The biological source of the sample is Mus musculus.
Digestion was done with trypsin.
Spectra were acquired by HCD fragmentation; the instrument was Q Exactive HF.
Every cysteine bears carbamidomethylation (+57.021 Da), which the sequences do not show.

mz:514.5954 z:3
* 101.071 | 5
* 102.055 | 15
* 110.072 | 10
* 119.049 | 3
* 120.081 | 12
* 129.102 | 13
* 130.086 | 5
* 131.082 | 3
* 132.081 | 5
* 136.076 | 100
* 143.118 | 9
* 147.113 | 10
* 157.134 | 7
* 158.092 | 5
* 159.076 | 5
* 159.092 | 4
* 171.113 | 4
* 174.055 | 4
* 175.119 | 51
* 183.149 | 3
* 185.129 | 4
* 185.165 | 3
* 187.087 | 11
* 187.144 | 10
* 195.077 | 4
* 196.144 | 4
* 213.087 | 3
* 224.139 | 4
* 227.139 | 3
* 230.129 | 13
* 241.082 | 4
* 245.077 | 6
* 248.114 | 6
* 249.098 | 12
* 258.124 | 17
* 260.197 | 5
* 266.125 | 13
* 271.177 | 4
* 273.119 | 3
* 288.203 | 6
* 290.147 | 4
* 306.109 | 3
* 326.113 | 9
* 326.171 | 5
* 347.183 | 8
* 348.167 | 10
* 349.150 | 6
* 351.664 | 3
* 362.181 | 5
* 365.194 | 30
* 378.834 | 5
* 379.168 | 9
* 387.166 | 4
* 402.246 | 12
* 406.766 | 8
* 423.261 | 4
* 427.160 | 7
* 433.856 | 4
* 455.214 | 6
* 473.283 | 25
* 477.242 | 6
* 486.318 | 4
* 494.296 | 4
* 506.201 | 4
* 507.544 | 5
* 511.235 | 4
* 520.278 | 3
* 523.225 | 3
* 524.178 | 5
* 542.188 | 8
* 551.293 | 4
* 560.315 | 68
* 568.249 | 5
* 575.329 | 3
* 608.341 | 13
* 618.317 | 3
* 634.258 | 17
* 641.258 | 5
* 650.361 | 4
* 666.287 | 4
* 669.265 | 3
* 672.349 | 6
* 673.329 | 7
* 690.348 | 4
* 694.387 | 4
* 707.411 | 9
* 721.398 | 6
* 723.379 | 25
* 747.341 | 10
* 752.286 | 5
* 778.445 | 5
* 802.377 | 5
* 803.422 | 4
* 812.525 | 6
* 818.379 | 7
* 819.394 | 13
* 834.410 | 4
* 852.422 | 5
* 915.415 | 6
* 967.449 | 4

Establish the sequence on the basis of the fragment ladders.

The precursor at m/z 514.5954, charge 3+, has a neutral mass of 1540.764 Da.

y series (read from the C-terminus; start 19.018, water plus a proton):
y1 175.119: +156.101 = R
y2 288.203: +113.084 = L/I
y3 402.246: +114.043 = N
y4 473.283: +71.037 = A
y5 560.315: +87.032 = S
y6 723.379: +163.064 = Y
y7 852.422: +129.043 = E
y8 967.449: +115.027 = D
Between the last y ion and the whole peptide (MH+): 574.32 = a stretch of undetermined residues

Here is the b series, read from the N-terminus and starting from a proton (1.007):
b2 266.125: +265.118 = a mass that would fit H + Q
b3 365.194: +99.069 = V
b5 575.329: +210.135 = a mass that would fit L/I + P
b7 819.394: +244.065 = a mass that would fit D + E

So far the sequence reads [265.118 Da]V[210.135 Da]DEYSANLR, with masses in place of the unread parts. Leu and Ile weigh the same, so both are written L.

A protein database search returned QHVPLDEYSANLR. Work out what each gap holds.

QH weighs 265.117, for the gap of 265.118.
PL weighs 210.137, for the gap of 210.135.
Calculated mass 1540.763 Da; observed 1540.764 Da.

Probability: 99%
Peaks accounted for:
101.071	a_1+
102.055	E immonium
110.072	H immonium
131.082	int(SA-CO)
136.076	Y immonium
158.092	y_1-NH3+
159.076	int(SA)
175.119	y_1+
245.077	int(DE)
248.114	b_2-H2O+
249.098	b_2-NH3+
266.125	b_2+
271.177	y_2-NH3+
273.119	int(SAN)
288.203	y_2+
326.171	int(PLD)
347.183	b_3-H2O+
348.167	b_3-NH3+
365.194	b_3+
402.246	y_3+
455.214	int(PLDE)
473.283	y_4+
560.315	y_5+
575.329	b_5+
672.349	b_6-H2O+
673.329	b_6-NH3+
723.379	y_6+
802.377	b_7-NH3+
819.394	b_7+
834.410	y_7-H2O+
852.422	y_7+
967.449	y_8+